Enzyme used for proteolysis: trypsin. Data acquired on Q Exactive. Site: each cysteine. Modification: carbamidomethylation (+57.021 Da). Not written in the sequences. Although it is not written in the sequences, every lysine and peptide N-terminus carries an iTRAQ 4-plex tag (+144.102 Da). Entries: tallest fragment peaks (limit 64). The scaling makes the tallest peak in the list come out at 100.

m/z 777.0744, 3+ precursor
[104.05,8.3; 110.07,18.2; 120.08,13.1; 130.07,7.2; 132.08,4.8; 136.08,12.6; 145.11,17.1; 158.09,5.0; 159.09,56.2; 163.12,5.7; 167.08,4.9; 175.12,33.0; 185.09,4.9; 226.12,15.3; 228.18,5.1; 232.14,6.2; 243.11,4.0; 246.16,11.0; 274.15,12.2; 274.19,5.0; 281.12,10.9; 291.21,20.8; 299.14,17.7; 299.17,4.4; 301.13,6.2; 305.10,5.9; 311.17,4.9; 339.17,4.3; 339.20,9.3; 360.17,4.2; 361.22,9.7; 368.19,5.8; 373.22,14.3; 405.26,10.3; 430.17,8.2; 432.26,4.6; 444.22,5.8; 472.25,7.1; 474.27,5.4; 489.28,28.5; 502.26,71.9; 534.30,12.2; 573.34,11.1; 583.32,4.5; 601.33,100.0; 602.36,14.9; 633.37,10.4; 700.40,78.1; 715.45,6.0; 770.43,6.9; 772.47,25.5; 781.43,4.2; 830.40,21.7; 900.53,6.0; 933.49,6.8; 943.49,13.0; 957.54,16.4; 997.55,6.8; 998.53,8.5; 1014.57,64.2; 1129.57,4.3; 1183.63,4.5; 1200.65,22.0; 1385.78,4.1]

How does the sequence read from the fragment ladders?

The precursor ion (m/z 777.0744, charge 3+) has a neutral mass of 2328.201 Da.

y series (read from the C-terminus; start 19.018, water plus a proton):
y1 175.12: +156.10 = R
y2 274.19: +99.07 = V
y3 361.22: +87.03 = S
y4 432.26: +71.04 = A
y5 489.28: +57.02 = G
y6 602.36: +113.08 = L/I
y7 715.45: +113.09 = L/I
y8 772.47: +57.02 = G
y9 900.53: +128.06 = Q
y10 957.54: +57.01 = G
y11 1014.57: +57.03 = G
y12 1200.65: +186.08 = W
From the final y ion to the full peptide (MH+): 1128.56 = a gap (residues unknown)

b fragments, read from the N-terminus, starting with one proton (1.007):
b1 274.15: +273.14 = E with the terminal +144.10
b2 373.22: +99.07 = V
b3 502.26: +129.04 = E
b4 601.33: +99.07 = V
b5 700.40: +99.07 = V
b? 998.53: +298.13 = a gap (residues unknown)
b? 1129.57: +131.04 = M

Combined: EVEVV<298.13>MWGGQGLLGASVR. These steps give only the mass of each gap. L stands for leucine or isoleucine, which have the same mass.

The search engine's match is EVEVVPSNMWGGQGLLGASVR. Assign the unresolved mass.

The gap of 298.13 is PSN, calculated 298.128.
Total: 2328.202 Da calculated, 2328.201 Da from the precursor.

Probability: 99%
Interpreted peaks: 104.05 = immonium M, 145.11 = cleaved tag, 158.09 = y1-NH3, 159.09 = immonium W, 167.08 = internal-PS-H2O, 175.12 = y1, 185.09 = internal-PS, 243.11 = internal-GGQ, 246.16 = a1, 274.15 = b1, 274.19 = y2, 281.12 = internal-PSN-H2O, 299.14 = internal-PSN, 299.17 = internal-QGL, 301.13 = internal-WGG, 361.22 = y3, 373.22 = b2, 430.17 = internal-PSNM, 432.26 = y4, 472.25 = y5-NH3, 474.27 = a3, 489.28 = y5, 502.26 = b3, 573.34 = a4, 583.32 = b4-H2O, 601.33 = b4, 602.36 = y6, 700.40 = b5, 715.45 = y7, 772.47 = y8, 900.53 = y9, 957.54 = y10, 997.55 = y11-NH3, 998.53 = b8, 1014.57 = y11, 1129.57 = b9, 1200.65 = y12